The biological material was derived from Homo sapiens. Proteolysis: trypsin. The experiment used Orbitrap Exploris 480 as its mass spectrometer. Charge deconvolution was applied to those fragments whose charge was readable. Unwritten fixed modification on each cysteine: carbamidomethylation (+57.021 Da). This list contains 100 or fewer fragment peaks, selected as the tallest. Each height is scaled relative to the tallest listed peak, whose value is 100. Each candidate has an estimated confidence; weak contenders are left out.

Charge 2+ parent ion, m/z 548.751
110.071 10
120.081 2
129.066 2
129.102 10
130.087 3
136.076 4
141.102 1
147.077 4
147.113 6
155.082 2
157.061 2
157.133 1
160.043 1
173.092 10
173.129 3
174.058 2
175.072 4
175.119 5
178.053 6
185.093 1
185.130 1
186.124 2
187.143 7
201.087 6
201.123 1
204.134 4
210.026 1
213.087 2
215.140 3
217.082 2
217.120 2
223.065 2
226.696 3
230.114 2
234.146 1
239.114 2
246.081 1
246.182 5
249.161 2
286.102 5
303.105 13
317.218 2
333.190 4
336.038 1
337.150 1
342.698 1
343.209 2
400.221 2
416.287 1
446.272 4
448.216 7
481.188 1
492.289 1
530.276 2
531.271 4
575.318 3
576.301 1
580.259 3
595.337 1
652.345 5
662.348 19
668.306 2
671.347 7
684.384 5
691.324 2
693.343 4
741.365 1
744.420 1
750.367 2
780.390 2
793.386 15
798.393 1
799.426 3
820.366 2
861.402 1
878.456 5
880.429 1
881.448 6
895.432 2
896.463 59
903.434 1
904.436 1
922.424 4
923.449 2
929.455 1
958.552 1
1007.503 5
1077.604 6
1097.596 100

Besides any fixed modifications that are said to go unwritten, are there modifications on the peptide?
No, none to report.

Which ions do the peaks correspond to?
y1	175.119
y3	333.190
y4	446.272
y5	575.318
y6	662.348
y7	793.386
y8	922.424
b2	175.072
b2-H2O	157.061
b3-H2O	286.102
a2	147.077

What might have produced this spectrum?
{"SSEMSELSAR": "very high, 99%"}

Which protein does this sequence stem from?
Calmodulin-regulated spectrin-associated protein 3 (CAMSAP3, Q9P1Y5), residues 597 to 606.

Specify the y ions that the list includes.
y1, y3, y4, y5, y6, y7 and y8.